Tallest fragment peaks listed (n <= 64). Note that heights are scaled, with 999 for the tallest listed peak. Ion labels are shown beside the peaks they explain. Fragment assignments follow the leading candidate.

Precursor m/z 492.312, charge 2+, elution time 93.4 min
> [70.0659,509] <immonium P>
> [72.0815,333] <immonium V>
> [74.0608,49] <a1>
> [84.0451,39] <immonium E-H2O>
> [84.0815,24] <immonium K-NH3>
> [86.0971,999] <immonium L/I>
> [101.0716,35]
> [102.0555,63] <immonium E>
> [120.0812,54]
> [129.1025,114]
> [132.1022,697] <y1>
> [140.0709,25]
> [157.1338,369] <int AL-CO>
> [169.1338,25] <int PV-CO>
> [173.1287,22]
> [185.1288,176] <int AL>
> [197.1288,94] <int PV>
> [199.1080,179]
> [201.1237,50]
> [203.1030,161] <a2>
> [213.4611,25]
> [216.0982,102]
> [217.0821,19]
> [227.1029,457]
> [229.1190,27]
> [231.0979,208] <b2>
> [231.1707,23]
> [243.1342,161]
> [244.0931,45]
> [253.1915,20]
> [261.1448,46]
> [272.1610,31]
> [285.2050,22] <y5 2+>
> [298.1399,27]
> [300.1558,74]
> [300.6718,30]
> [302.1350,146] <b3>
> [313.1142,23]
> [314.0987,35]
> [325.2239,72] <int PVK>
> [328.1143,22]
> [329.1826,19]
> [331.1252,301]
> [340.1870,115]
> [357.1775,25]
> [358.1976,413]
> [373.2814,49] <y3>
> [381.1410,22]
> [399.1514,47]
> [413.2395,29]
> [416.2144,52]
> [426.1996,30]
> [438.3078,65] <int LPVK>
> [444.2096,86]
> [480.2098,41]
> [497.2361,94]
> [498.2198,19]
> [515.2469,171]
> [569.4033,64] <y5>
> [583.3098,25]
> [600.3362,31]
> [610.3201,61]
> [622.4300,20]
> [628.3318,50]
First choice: TEALPVKLI, very likely
Molecular formula: C46H82N10O13
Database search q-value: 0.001
Protein: Ribonucleoside-diphosphate reductase subunit M2 (RRM2, P31350)
Residues: 305-313

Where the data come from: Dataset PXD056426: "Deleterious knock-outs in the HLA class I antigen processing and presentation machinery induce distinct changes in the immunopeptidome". The sample was prepared from Homo sapiens. Recorded for this sample: strain: HAP1; material: cultured cells; extract: HLA class I immunopeptides (W6/32 immunoprecipitation). Was there a digestion step? No, the peptides were measured without protease treatment. The instrument in this experiment was Q Exactive HF; ions were fragmented by HCD.